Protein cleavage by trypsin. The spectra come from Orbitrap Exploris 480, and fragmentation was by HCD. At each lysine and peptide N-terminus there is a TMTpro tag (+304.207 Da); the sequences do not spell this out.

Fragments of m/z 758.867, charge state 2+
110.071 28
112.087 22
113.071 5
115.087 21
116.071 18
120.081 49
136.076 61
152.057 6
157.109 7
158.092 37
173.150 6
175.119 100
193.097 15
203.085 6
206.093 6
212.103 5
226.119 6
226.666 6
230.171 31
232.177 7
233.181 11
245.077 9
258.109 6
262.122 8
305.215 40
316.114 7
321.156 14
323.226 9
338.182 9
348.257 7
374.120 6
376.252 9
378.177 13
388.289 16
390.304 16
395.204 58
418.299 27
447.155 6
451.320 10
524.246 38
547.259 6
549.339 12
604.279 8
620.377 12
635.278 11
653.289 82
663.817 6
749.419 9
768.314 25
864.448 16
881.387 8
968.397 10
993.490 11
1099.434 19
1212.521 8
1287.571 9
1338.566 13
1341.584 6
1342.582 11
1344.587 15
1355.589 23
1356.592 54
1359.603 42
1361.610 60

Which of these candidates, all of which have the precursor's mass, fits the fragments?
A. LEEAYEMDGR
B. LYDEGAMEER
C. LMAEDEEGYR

LMAEDEEGYR, labeled C. For the b and y ions, the match counts are 3 for A, 4 for B and 14 for C.

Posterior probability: 0.99
Explained peaks:
112.087	R-NH3 immonium
136.076	Y immonium
157.109	y1-H2O
158.092	y1-NH3
175.119	y1
203.085	int(MA)
245.077	int(ED)
305.215	tag ion
316.114	int(AED)
321.156	y2-NH3
338.182	y2
374.120	int(EDE)
378.177	y3-NH3
390.304	a1
395.204	y3
418.299	b1
447.155	int(MAED)
524.246	y4
549.339	b2
620.377	b3
635.278	y5-H2O
653.289	y5
749.419	b4
768.314	y6
864.448	b5
968.397	y8
993.490	b6
1099.434	y9